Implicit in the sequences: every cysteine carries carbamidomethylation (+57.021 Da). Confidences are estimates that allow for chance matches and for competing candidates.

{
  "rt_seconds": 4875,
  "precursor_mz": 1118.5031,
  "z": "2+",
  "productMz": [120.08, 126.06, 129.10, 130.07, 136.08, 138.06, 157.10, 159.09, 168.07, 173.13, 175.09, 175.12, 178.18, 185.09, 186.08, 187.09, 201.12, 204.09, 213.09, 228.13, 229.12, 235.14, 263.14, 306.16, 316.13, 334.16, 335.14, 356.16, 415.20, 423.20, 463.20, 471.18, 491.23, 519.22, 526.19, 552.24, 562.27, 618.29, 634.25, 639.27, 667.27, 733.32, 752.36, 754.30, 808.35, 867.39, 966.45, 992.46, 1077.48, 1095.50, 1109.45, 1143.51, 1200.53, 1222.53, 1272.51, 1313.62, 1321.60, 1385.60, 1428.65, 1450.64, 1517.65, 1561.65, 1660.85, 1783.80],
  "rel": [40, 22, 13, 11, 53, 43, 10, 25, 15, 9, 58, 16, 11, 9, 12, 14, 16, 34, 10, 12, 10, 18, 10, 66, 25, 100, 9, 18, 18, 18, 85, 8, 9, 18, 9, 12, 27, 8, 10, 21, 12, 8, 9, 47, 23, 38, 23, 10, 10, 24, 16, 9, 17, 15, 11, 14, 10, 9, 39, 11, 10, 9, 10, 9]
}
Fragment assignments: {"y8+": 808.35, "y15+": 1561.65, "b2+ +FW": 334.16, "b3+ +E": 463.20, "b4+ +V": 562.27, "b9+": 1143.51, "b10+ +G": 1200.53, "b11+ +I": 1313.62, "b12+ +D": 1428.65, "b16+": 1783.80, "a2+": 306.16, "int(GNY)": 335.14, "int(PSGN)": 356.16, "int(WEV)": 415.20, "int(HGID)": 423.20, "int(PSGNY)": 519.22, "int(PSGNYV)": 618.29, "immonium F": 120.08, "immonium Y": 136.08, "immonium W": 159.09}
Peptide candidates:
#1 FWEVISDEHGIDPSGNYVGD [90%]
Elemental formula: C100H138N24O35; Precursor error: +7.2 ppm; Intensity explained: 46%; Bonds covered: 9 of 19; Neutral mass: 2234.992 Da; Cleavage: one end was not made by the enzyme

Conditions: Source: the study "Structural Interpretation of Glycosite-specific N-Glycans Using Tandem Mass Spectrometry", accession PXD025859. Cleavage enzyme: trypsin. The instrument was Orbitrap Fusion Lumos, and the fragmentation method was HCD.